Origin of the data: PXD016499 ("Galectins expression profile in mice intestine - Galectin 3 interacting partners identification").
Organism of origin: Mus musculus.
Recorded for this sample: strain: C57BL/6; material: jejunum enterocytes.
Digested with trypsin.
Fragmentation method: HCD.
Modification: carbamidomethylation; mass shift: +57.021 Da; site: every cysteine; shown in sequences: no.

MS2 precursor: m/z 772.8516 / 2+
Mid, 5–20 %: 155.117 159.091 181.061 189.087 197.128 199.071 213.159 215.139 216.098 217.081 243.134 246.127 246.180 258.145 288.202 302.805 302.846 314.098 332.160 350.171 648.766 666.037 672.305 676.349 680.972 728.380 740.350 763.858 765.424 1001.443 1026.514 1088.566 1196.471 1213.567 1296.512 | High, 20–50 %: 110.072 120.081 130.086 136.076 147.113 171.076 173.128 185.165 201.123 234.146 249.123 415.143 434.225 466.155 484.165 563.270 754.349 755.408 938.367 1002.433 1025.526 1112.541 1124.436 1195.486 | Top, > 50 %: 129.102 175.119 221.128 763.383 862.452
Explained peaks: 129.102 = y1-H2O, 130.086 = y1-NH3, 136.076 = imm. Y, 147.113 = y1, 189.087 = a2, 199.071 = b2-H2O, 217.081 = b2, 234.146 = y2, 314.098 = b3-H2O, 332.160 = int(SYV-H2O), 350.171 = int(SYV), 415.143 = b4-H2O, 434.225 = y4, 563.270 = y5, 676.349 = y6, 763.383 = y7, 763.858 = prec-H2O²⁺, 862.452 = y8, 1025.526 = y9, 1112.541 = y10
Match: ESDTSYVSLEAESK
Certainty: 0.99
PTMs: none
Molecular formula: C64H101N15O29
Calculated monoisotopic mass: 1543.6890 Da
Precursor error: -0.2 ppm
Backbone bonds with an ion: 10 of 13
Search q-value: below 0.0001
Protein match: C-reactive protein (Crp, P14847)
Position in protein: 33-46
Taxon: Mus musculus
Neutral mass: 1543.689 Da
Residues whose order the peaks leave open: E1-S2, D3-T4, A11-E12